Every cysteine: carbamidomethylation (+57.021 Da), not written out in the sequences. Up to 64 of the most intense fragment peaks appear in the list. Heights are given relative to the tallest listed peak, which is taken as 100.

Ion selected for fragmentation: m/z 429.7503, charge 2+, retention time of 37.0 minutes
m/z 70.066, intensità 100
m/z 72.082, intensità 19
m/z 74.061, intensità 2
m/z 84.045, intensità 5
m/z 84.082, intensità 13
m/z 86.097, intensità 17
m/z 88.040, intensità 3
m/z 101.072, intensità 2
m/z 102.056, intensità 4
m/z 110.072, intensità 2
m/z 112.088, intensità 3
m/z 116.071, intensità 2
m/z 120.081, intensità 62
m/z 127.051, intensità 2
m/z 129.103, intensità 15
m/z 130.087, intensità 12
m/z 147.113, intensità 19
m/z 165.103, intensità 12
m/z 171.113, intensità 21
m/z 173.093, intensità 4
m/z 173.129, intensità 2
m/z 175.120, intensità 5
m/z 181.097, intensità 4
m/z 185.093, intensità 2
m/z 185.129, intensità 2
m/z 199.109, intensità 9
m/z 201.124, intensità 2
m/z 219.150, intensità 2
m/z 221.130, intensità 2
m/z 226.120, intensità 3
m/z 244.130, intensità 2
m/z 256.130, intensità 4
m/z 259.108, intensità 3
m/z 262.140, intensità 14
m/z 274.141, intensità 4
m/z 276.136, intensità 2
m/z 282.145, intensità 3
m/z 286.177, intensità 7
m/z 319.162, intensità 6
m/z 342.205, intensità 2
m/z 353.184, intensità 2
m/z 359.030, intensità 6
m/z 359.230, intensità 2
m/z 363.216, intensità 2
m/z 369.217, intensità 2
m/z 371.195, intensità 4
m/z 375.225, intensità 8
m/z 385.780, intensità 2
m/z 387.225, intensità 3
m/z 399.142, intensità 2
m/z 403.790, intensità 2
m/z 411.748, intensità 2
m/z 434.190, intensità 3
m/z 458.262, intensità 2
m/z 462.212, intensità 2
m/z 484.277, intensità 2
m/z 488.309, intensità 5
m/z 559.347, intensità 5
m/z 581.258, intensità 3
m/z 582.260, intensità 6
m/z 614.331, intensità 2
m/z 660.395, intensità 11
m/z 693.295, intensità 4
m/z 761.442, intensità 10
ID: PTTALLDK
How sure: 0.99
PTMs: none
Molecular formula: C38H67N9O13
Theoretical neutral mass: 857.4858 Da
Precursor error: +0.2 ppm
Cleavages seen: 7 of 7
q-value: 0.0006
Source protein: Interleukin enhancer-binding factor 3 (ILF3, Q12906)
Residues: 120-127
Organism: Homo sapiens
Neutral mass: 857.486 Da
Residues whose order the peaks leave open: none
Peaks accounted for: [(147.113, "y1"), (262.140, "y2"), (375.225, "y3"), (488.309, "y4"), (559.347, "y5"), (660.395, "y6"), (761.442, "y7"), (199.109, "b2"), (371.195, "b4"), (484.277, "b5"), (129.103, "y1-H2O"), (130.087, "y1-NH3"), (244.130, "y2-H2O"), (181.097, "b2-H2O"), (282.145, "b3-H2O"), (353.184, "b4-H2O"), (171.113, "a2"), (173.093, "int(TA)"), (185.129, "int(AL)"), (256.130, "int(TTA-H2O)"), (274.141, "int(TTA)"), (286.177, "int(TAL)"), (342.205, "int(LLD)"), (387.225, "int(TTAL)"), (70.066, "immonium P"), (74.061, "immonium T"), (84.082, "immonium K-NH3"), (86.097, "immonium L/I"), (88.040, "immonium D")]

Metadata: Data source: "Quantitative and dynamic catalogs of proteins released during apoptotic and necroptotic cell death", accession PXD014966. This one is from Homo sapiens. Experimental condition: time: 7 h; method: label-free. Peptides were generated by digestion with trypsin. Peptide fragmentation: HCD.